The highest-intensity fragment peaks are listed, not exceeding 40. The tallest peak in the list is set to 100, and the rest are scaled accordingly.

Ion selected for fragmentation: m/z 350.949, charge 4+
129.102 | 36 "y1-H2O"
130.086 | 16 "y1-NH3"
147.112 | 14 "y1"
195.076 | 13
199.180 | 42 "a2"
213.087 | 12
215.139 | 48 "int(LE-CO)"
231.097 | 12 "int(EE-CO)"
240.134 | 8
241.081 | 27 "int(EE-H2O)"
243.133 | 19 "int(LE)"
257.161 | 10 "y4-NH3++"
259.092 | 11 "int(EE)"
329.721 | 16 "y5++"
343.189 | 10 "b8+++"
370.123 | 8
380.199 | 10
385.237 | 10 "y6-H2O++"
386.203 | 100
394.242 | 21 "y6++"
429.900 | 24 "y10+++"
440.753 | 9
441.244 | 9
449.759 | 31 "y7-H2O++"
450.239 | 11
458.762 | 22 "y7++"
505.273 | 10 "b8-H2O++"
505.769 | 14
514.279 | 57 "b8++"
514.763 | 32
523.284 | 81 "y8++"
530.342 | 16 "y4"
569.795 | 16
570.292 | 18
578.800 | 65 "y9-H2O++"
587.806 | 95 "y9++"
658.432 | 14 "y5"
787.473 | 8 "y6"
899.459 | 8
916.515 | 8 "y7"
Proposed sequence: LLEEEEKRVQK, confident
Modifications: none
Chemical formula: C60H105N17O21
Calculated monoisotopic mass: 1399.7671 Da
Matched intensity: 73%
Protein: Splicing factor YJU2 (YJU2, Q9BW85)
Observed mass: 1399.767 Da
Order not shown by the fragments: V9-Q10

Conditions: The specimen is from Homo sapiens. The digest was prepared with trypsin. Peptide fragmentation: HCD.